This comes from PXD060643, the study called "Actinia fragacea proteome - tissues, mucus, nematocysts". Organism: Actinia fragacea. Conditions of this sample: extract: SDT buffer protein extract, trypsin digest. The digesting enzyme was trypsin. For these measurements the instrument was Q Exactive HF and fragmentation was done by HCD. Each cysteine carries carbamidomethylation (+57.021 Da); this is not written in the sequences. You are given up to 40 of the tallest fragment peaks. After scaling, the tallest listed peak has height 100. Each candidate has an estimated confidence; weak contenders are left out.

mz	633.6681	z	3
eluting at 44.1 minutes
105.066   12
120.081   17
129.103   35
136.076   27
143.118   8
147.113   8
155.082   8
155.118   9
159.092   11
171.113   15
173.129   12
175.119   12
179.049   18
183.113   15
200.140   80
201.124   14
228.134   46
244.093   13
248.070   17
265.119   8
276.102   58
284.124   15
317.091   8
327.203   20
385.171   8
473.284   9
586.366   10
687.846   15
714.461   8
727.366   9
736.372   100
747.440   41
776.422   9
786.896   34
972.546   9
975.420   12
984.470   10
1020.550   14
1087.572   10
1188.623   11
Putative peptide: NLVTPGETDEEKLLNAR (99%)
Formula: C80H135N23O30; Theoretical neutral mass: 1897.9745 Da; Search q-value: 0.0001; Peptide ends: one end was not made by the enzyme
Peaks accounted for: 155.082: int. PG; 173.129: int. VT-CO; 175.119: y1; 183.113: int. VT-H2O; 200.140: a2; 201.124: int. VT; 228.134: b2; 284.124: int. PGE; 327.203: b3; 385.171: int. TPGE; 473.284: y4; 586.366: y5; 687.846: y12^2; 714.461: y6; 727.366: y13-H2O^2; 736.372: y13^2; 786.896: y14^2; 972.546: y8; 1087.572: y9; 1188.623: y10